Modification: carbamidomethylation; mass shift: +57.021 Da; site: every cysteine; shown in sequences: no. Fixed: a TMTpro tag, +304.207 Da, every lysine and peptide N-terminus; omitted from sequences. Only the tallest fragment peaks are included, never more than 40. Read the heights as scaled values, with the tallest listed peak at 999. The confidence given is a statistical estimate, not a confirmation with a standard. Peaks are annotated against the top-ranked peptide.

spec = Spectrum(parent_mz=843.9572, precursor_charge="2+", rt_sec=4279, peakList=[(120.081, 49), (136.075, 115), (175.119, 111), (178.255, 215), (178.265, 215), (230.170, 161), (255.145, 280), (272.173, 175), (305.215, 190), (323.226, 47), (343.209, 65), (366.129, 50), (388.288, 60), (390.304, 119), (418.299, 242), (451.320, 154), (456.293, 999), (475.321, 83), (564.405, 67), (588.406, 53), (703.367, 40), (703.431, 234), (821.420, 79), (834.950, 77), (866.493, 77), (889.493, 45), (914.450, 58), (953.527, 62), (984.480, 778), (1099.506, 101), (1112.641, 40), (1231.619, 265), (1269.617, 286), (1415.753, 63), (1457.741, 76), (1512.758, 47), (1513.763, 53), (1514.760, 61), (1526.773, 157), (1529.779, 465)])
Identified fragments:
175.119: y1
272.173: y2
343.209: y3
456.293: y4
821.420: y7
984.480: y8
1099.506: y9
1269.617: y11
418.299: b1
475.321: b2
588.406: b3
703.431: b4
866.493: b5
953.527: b6
1231.619: b8
255.145: y2-NH3
390.304: a1
834.950: p-H2O(2+)
366.129: internal DYS
136.075: immonium Y
305.215: tag ion
Assignment: LGLDYSYDLAPR - very strong
PTMs: only the fixed ones; Monoisotopic mass: 1685.8949 Da; Error: +2.9 ppm; Backbone bonds with an ion: 10 of 11; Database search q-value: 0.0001; Source protein: Phospholipase B-like 1 (Plbd1, Q8VCI0); Position in protein: 423-434; Species: Mus musculus; Observed mass: 1685.900 Da; Order taken from the database: Y7-D8

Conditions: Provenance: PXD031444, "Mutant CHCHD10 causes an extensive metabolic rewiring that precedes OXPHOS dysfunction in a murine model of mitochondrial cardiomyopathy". The sample under study is from Mus musculus. The protease here was trypsin. Acquired on Orbitrap Fusion Lumos with HCD.